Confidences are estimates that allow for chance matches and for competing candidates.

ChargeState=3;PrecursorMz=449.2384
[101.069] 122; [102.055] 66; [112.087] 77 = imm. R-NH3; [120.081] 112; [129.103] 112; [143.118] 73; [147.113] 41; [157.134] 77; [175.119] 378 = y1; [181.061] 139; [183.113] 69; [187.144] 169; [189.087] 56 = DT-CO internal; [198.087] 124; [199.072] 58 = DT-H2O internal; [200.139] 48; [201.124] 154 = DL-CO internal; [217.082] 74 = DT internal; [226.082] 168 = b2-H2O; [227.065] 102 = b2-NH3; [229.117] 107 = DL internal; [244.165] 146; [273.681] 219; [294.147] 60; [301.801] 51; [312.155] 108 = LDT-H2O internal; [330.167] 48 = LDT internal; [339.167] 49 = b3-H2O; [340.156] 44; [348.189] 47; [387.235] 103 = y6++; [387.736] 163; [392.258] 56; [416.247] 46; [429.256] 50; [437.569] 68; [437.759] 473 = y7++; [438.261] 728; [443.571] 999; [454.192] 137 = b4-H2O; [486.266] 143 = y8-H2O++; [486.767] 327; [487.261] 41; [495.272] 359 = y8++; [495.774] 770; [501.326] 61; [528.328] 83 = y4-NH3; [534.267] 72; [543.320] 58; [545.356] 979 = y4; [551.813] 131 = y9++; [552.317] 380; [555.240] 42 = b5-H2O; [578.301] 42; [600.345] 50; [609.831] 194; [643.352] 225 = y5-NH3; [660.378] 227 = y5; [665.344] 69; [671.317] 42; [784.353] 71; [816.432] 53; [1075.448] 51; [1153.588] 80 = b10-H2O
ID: QDLDTIDTLRR
ID confidence: 0.90
Mass error: -4.7 ppm
Source protein: BRO1 domain-containing protein (SMACR_07501, A0A8S8ZFF9)
Observed mass: 1344.693 Da
Residues whose order the peaks leave open: Q1-D2, T8-R10

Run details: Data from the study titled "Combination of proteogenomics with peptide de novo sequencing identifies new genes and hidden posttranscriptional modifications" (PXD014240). The analysed material came from Sordaria macrospora. Recorded for this sample: strain: R19027 (wild type); genotype: wild type; genome: PRJNA391581; material: mycelium; time: 7 days; medium: BMM liquid medium; method: trypsin digestion, pH 8. Enzymatic digestion was performed using trypsin.